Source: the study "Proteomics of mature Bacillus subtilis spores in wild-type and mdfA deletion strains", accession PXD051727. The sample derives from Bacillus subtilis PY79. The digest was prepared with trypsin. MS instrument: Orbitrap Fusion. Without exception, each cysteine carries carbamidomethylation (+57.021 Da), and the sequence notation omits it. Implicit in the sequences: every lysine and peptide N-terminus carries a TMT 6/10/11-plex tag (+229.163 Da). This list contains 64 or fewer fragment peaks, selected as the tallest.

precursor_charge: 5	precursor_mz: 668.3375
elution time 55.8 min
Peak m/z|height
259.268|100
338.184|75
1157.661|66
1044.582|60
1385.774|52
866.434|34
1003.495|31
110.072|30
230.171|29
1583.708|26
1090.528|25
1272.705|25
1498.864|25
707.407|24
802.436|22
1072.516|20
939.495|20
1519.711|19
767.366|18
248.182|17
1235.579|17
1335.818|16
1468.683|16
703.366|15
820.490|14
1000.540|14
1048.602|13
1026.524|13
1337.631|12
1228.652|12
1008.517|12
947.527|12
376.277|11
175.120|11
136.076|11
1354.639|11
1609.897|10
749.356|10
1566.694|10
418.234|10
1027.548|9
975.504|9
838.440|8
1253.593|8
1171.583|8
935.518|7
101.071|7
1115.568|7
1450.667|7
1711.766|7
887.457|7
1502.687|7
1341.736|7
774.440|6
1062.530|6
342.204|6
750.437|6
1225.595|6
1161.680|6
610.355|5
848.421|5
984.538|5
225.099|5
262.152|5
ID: GMM[+15.9949]TTVHSYTNDQQILDLPHKDYR
Match confidence: 0.95
Mods: oxidation on M3 | Theoretical neutral mass: 3336.6637 Da | Mass error: -3.8 ppm | Share of listed intensity explained: 74% | Backbone bonds with an ion: 18 of 23 | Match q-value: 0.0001 | Protein: Glyceraldehyde-3-phosphate dehydrogenase 1 (gapA, P09124) | Precursor neutral mass: 3336.651 Da
Fragment assignments: immonium Q at 101.071, immonium H at 110.072, immonium Y at 136.076, y1 at 175.120, int(HS) at 225.099, cleaved tag at 230.171, y2 at 338.184, int(ILD) at 342.204, b2 at 418.234, int(HKD) at 610.355, b5-CH4SO at 703.366, int(PHKD) at 707.407, b5-H2O at 749.356, b5 at 767.366, b6-CH4SO at 802.436, a6 at 838.440, b6-H2O at 848.421, b6 at 866.434, b7-CH4SO at 939.495, y5 at 947.527, a7 at 975.504, b7 at 1003.495, b8-CH4SO at 1026.524, y6-NH3 at 1027.548, y6 at 1044.582, a8 at 1062.530, b8-H2O at 1072.516, b8 at 1090.528, y7 at 1157.661, a9 at 1225.595, b9-H2O at 1235.579, b9 at 1253.593, y8 at 1272.705, b10 at 1354.639, y9 at 1385.774, b11-H2O at 1450.667, b11 at 1468.683, y10 at 1498.864, b12-CH4SO at 1519.711, b12-NH3 at 1566.694, b12 at 1583.708, y11-NH3 at 1609.897, b13 at 1711.766